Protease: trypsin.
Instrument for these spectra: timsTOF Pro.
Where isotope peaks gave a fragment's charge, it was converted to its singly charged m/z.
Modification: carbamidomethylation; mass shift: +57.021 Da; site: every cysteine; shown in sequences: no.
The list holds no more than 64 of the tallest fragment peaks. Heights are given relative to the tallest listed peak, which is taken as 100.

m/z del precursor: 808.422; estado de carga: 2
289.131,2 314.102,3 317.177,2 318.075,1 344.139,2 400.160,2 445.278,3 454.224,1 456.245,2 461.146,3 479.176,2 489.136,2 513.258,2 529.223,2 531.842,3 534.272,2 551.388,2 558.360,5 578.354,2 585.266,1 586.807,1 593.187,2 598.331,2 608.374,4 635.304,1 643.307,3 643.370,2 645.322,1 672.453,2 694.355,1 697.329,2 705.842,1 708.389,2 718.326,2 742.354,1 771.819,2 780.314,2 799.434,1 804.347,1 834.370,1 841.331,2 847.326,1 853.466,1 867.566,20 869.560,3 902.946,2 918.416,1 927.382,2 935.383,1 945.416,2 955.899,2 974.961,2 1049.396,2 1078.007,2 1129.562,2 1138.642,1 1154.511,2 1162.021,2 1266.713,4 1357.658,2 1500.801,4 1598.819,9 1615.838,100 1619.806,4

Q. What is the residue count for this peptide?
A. 14 residues in total.

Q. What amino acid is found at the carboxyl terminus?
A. Lysine, written K.

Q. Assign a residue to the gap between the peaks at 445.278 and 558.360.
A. The match is leucine or isoleucine (L/I): gap 113.082, residue mass 113.084.

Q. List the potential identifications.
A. DSEECKPVIINALK (0.99)

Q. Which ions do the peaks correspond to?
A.
  314.102 b3-H2O
  445.278 y4
  461.146 b4
  558.360 y5
  578.354 y10++
  608.374 PVIINA internal
  643.307 b11++
  867.566 y8
  927.382 b8-H2O
  945.416 b8
  1266.713 y11-H2O
  1500.801 y13
  1615.838 prec

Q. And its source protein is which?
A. Kelch-like protein 10 (Klhl10, Q9D5V2), residues 251 to 264.